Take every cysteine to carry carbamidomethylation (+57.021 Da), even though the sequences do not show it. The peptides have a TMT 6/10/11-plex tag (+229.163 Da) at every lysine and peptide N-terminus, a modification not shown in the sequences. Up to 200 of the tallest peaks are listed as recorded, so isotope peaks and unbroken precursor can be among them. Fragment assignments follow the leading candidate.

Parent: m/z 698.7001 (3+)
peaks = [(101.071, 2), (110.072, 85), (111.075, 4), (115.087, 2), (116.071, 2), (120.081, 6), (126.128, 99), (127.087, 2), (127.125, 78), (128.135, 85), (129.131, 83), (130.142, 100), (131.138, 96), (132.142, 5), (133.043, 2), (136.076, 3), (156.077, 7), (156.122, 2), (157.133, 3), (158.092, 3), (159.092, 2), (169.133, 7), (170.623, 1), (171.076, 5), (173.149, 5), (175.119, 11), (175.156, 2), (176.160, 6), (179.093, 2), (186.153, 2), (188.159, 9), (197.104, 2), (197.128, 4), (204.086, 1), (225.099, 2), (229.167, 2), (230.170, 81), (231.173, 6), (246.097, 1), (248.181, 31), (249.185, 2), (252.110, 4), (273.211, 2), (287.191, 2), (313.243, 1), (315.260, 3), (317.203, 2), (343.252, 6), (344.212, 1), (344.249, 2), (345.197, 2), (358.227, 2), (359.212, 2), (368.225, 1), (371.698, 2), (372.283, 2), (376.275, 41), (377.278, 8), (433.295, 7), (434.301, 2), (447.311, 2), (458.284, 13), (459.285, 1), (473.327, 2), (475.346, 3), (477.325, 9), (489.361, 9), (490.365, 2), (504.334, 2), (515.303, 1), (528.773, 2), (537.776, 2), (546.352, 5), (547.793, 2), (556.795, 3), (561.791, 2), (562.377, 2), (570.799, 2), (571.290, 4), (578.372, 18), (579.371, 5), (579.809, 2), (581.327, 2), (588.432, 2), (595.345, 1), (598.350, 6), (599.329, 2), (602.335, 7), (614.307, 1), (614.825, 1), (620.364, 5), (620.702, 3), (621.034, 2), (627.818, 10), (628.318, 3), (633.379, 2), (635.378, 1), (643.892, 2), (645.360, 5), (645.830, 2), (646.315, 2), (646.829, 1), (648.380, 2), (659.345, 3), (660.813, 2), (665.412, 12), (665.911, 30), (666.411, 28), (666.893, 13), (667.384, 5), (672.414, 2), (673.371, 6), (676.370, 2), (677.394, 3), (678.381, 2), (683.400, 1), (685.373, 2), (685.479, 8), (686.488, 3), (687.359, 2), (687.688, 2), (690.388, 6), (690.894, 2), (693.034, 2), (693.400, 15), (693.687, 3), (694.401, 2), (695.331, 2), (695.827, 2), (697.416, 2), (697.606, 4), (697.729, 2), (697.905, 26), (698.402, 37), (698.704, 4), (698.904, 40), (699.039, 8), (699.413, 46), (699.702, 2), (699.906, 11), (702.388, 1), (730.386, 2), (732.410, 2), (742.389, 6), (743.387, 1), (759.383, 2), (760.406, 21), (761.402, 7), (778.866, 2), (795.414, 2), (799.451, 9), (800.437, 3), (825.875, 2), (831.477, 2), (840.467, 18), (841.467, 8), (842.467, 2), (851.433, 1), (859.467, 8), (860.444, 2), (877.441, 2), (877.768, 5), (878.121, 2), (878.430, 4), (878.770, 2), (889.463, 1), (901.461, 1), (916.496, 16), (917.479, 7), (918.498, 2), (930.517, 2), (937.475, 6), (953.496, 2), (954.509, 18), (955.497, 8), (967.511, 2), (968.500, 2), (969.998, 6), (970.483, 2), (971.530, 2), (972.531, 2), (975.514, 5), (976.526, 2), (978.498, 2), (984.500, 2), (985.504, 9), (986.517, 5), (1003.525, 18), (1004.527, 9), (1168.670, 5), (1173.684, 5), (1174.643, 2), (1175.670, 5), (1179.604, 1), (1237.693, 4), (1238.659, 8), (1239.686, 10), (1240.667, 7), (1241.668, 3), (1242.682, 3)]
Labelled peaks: y1 +K = 376.275, y2 +T = 477.325, y3 +T = 578.372, y4 +D = 693.400, y5 +F = 840.467, y6 +N = 954.509, b1 +L = 343.252, b2 +D = 458.284, b3 +G = 515.303, b4 +S = 602.335, b5 +A = 673.371, b6 +S = 760.406, b7 +V = 859.467, b8 +G = 916.496, b9 +S = 1003.525, b10²⁺ +H = 570.799, b11²⁺ +N = 627.818, y4-NH3 = 676.370, y6-NH3 = 937.475, y7-NH3²⁺ = 537.776, b6-H2O = 742.389, b10-H2O²⁺ = 561.791, a1 = 315.260, a6 = 732.410, a7 = 831.477, prec³⁺ = 698.704, internal SH-CO = 197.104, internal SH = 225.099, internal HN = 252.110, imm(H) = 110.072, imm(F) = 120.081, cleaved tag = 230.170, tag reporter = 126.128, tag reporter = 127.125, tag reporter = 128.135, tag reporter = 129.131, tag reporter = 130.142, tag reporter = 131.138, imm(H) iso1 = 111.075, tag reporter iso1 = 132.142, cleaved tag iso1 = 231.173, y1 iso1 = 377.278, b2 iso1 = 459.285, y3 iso1 = 579.371, b11²⁺ iso1 = 628.318, y4 iso1 = 694.401, prec³⁺ iso1 = 699.039, b6-H2O iso1 = 743.387, y5 iso1 = 841.467, y5 iso2 = 842.467, b9 iso1 = 1004.527
Interpretation: LDGSASVGSHNFDTTK
Estimated confidence: confident
PTMs: only the fixed ones | Chemical formula: C84[13C]8H146N22[15N]2O31 | Calculated mass: 2093.0795 Da | Bond coverage: 15 of 15 | Measured neutral mass: 2093.078 Da | Peptide ends: one end was not made by the enzyme | Residues the ladder does not order: none

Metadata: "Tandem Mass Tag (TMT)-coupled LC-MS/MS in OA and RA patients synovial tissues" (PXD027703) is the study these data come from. Species: Homo sapiens. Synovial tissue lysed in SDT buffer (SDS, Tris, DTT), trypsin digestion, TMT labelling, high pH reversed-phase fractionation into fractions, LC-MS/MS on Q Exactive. The sample: run type: fraction series; material: synovial tissue; mixed groups: rheumatoid arthritis pools and osteoarthritis pools; extract: high pH reversed-phase peptide fraction. Peptides were produced with trypsin as the protease. Which instrument and fragmentation? Q Exactive and HCD.